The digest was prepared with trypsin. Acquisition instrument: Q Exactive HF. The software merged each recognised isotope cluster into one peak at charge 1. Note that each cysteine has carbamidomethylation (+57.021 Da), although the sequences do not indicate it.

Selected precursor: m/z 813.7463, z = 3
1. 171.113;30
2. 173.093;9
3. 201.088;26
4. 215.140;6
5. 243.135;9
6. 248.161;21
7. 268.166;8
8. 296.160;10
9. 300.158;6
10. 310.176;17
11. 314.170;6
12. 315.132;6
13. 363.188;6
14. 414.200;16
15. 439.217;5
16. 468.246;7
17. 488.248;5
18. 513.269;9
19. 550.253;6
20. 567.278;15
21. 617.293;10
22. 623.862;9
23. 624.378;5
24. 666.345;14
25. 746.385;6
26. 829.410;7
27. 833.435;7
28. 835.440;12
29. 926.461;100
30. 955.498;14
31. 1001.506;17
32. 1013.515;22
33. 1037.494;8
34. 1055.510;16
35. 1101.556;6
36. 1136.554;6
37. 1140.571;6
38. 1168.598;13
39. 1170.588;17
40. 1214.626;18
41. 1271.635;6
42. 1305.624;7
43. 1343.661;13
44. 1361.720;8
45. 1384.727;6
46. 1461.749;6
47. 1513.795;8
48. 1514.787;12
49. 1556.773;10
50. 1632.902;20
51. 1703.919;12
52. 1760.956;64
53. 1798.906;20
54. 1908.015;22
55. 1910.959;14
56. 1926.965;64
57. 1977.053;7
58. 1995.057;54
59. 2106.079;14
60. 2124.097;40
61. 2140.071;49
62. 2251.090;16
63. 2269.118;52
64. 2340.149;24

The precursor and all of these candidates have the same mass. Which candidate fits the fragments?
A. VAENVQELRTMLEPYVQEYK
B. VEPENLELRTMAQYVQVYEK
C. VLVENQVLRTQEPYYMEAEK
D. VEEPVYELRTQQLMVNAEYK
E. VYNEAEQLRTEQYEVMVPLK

A
b and y ions matched to peaks: 24 for A, 4 for B, 4 for C, 4 for D and 2 for E.

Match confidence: almost certain, 99%
Fragment ions:
| m/z | ion |
|---|---|
| 171.113 | b2 |
| 173.093 | internal-AE-CO |
| 201.088 | internal-AE |
| 215.140 | internal-EL-CO |
| 243.135 | internal-EL |
| 300.158 | b3 |
| 310.176 | y2 |
| 315.132 | internal-AEN |
| 414.200 | b4 |
| 439.217 | y3 |
| 488.248 | internal-PYVQ |
| 513.269 | b5 |
| 550.253 | y4-NH3 |
| 567.278 | y4 |
| 617.293 | internal-PYVQE |
| 666.345 | y5 |
| 829.410 | y6 |
| 835.440 | y13++ |
| 926.461 | y7 |
| 1013.515 | y16++ |
| 1037.494 | y8-H2O |
| 1055.510 | y8 |
| 1168.598 | y9 |
| 1170.588 | y19++ |
| 1271.635 | b11 |
| 1384.727 | b12 |
| 1513.795 | b13 |
| 1514.787 | b13 iso1 |
| 1556.773 | y12 |
| 1798.906 | y14 |
| 1926.965 | y15 |
| 2140.071 | y17 |
| 2251.090 | y18-H2O |
| 2269.118 | y18 |
| 2340.149 | y19 |